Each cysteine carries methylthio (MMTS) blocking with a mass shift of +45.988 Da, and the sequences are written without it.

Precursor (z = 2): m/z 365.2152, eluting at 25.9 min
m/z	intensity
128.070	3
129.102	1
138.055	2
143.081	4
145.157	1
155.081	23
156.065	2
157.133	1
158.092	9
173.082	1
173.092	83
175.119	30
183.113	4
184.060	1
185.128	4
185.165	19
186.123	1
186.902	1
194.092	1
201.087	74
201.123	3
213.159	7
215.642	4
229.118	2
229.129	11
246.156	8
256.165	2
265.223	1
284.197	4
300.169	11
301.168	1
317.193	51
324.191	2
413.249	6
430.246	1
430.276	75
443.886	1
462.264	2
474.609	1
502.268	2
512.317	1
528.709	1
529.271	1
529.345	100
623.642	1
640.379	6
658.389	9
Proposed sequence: AEVIAAR (95%)
Calculated mass: 728.4181 Da
Precursor mass error: -3.1 ppm
Cleavages seen: 6 of 6
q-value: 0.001
Residues the ladder does not order: none
Peak annotations: int. AA (143.081), int. IA-CO (157.133), y1-NH3 (158.092), a2 (173.092), y1 (175.119), int. IA (185.128), int. VI-CO (185.165), b2 (201.087), int. EV-CO (201.123), int. VI (213.159), y4^2 (215.642), int. EV (229.118), y2-NH3 (229.129), y2 (246.156), int. IAA (256.165), int. VIA (284.197), y3-NH3 (300.169), y3 (317.193), y4-NH3 (413.249), y4 (430.276), y5-NH3 (512.317), y5 (529.345), y6-H2O (640.379), y6 (658.389)

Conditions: Species: Marchantia polymorpha. Proteins were proteolysed with trypsin. MS2 spectra: HCD, acquired on Orbitrap Exploris 480.